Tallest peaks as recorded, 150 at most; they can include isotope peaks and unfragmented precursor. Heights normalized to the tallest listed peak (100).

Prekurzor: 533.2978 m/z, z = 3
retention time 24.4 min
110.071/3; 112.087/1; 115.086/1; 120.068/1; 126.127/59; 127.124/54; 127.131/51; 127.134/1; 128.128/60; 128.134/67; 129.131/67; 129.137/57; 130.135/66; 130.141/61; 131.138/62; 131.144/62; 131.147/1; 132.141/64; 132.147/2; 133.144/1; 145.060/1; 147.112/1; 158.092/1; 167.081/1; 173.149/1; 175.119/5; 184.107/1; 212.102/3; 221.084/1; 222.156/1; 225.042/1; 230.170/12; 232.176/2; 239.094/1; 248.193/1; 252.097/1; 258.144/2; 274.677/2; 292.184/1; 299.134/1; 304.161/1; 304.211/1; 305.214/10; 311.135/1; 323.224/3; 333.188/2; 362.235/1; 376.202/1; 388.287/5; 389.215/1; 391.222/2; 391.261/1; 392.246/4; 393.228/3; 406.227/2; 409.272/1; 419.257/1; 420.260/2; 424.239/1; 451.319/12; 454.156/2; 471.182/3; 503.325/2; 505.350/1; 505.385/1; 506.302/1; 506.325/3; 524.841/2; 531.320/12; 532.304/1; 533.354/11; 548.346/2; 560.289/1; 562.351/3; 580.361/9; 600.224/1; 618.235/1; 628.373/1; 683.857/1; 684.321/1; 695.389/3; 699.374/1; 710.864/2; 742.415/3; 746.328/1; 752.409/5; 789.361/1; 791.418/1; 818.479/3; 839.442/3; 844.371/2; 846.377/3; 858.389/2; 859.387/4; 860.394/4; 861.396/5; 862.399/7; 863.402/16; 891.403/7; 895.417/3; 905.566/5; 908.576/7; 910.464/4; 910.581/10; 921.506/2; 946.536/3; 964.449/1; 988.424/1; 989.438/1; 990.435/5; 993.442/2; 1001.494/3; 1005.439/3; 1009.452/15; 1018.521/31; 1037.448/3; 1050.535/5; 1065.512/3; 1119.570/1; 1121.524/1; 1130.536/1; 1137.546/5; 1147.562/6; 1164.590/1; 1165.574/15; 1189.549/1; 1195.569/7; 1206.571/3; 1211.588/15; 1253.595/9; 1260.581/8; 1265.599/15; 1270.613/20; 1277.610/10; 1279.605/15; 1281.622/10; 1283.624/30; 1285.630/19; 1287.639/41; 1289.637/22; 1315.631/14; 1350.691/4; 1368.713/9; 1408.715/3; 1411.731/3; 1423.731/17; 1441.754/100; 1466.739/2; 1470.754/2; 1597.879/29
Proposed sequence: (tmtpro)-SRPNSGDEK(tmtpro) (90%)
Modifications: a TMTpro tag on the N-terminus and a TMTpro tag on K9 | Chemical formula: C54[13C]14H114N16[15N]4O23 | Theoretical neutral mass: 1596.8717 Da | From protein: Cytokine-like nuclear factor N-PAC (Glyr1, Q922P9) | Location: 118-126 | Taxon: Mus musculus | Precursor neutral mass: 1596.872 Da
Explained peaks:
* 451.32 = y1
* 580.36 = y2
* 695.39 = y3
* 752.41 = y4
* 839.44 = y5
* 1050.54 = y7
* 392.25 = b1
* 548.35 = b2
* 274.68 = b2(2+)
* 1018.52 = b7
* 1147.56 = b8
* 562.35 = y2-H2O
* 531.32 = b2-NH3
* 628.37 = b3-NH3
* 742.42 = b4-NH3
* 1001.49 = b7-NH3
* 1130.54 = b8-NH3
* 1119.57 = a8
* 1597.88 = prec
* 112.09 = immonium R-NH3
* 305.21 = tag ion
* 126.13 = tag reporter
* 127.12 = tag reporter
* 127.13 = tag reporter
* 127.13 = tag reporter
* 128.13 = tag reporter
* 128.13 = tag reporter
* 129.13 = tag reporter
* 129.14 = tag reporter
* 130.14 = tag reporter
* 130.14 = tag reporter
* 131.14 = tag reporter
* 131.14 = tag reporter
* 131.15 = tag reporter
* 132.14 = tag reporter
* 132.15 = tag reporter
* 133.14 = tag reporter

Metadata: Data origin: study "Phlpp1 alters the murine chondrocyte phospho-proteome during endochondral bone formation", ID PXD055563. Sampled organism(s): Mus musculus. Recorded for this sample: material: chondrocytes; extract: total protein (unenriched); fraction: 11. enzyme=trypsin. Instrument: Orbitrap Fusion Lumos.